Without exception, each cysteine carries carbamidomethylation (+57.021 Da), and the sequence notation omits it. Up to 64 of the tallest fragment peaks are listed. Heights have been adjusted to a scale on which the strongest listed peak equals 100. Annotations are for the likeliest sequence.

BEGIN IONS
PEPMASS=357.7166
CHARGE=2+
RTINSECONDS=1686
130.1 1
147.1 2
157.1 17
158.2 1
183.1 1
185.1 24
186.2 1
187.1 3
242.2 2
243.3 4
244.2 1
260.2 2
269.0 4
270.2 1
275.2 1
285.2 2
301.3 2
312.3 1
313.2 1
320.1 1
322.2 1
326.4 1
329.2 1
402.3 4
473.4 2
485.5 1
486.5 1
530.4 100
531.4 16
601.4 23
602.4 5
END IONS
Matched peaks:
m/z 402.3: y3 +NLR
m/z 530.4: y5 +GA
m/z 601.4: y6 +A
m/z 185.1: b2 +IA
m/z 242.2: b3 +G
m/z 157.1: a2 or y1-H2O
m/z 531.4: y5 iso1
m/z 602.4: y6 iso1
ID: IAGANLR
Chance of being right: 98%
Error: +0.3 ppm
Share of listed intensity explained: 83%
Bonds covered: 4 of 6
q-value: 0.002
From protein: L-lactate dehydrogenase (ldh, P0C0J2)
Protein's organism: Mesomycoplasma hyopneumoniae
Neutral mass: 713.419 Da

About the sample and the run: Species in the dataset: Mesomycoplasma hyopneumoniae 232 and Mycoplasma feriruminatoris. Sample details: strain: 232; material: cells; medium: Hayflick medium without glucose with 0.5% sodium pyruvate; time: 48 h growth. The enzyme used for digestion was trypsin. Acquisition details: instrument LTQ Orbitrap Velos, fragmentation CID. The fragment scans are low resolution (about ±0.5 m/z).